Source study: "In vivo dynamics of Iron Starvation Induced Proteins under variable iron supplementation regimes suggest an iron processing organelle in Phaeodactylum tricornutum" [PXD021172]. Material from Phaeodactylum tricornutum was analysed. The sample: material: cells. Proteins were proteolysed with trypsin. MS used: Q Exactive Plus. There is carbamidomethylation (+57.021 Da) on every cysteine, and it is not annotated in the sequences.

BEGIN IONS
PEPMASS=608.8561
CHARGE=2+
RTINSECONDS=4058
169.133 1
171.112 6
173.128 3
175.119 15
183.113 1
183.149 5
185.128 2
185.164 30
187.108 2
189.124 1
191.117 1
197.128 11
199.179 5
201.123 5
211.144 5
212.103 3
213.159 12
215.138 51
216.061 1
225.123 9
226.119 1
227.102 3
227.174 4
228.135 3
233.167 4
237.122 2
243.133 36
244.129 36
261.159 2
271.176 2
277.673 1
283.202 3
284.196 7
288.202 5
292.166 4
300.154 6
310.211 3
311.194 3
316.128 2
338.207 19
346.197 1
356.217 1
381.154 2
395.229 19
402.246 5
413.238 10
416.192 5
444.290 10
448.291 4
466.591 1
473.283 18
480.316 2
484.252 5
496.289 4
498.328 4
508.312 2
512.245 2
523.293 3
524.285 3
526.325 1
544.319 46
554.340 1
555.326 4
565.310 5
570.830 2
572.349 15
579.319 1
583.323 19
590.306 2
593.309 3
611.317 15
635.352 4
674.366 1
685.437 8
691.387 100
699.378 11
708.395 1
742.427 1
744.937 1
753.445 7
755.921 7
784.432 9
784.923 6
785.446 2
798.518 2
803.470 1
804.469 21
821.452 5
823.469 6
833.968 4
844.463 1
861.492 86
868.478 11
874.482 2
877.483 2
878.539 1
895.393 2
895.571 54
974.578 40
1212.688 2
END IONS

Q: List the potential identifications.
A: ELLGLFAANIR (0.99)

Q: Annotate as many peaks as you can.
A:
m/z 171.11: int(LG)
m/z 175.12: y1
m/z 199.18: int(LL-CO)
m/z 215.14: a2
m/z 225.12: b2-H2O
m/z 227.17: int(LL)
m/z 228.14: int(NI)
m/z 243.13: b2
m/z 261.16: int(LF)
m/z 271.18: y2-NH3
m/z 284.20: int(LLG)
m/z 288.20: y2
m/z 338.21: b3-H2O
m/z 346.20: y6++
m/z 356.22: b3
m/z 395.23: b4-H2O
m/z 402.25: y3
m/z 413.24: b4
m/z 473.28: y4
m/z 498.33: a5
m/z 508.31: b5-H2O
m/z 526.33: b5
m/z 544.32: y5
m/z 674.37: y6-NH3
m/z 691.39: y6
m/z 804.47: y7
m/z 844.46: y8-NH3
m/z 861.49: y8
m/z 974.58: y9

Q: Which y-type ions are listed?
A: y1, y2, y3, y4, y5, y6, y7, y8 and y9.

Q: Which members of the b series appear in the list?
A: b2, b3, b4 and b5.

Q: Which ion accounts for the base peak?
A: At m/z 691.387 the ion is y6, which denotes the last 6 residues (FAANIR), charge 1+.

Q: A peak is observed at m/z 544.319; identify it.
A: m/z 544.319, ion y5, the last 5 residues (AANIR), charge 1+.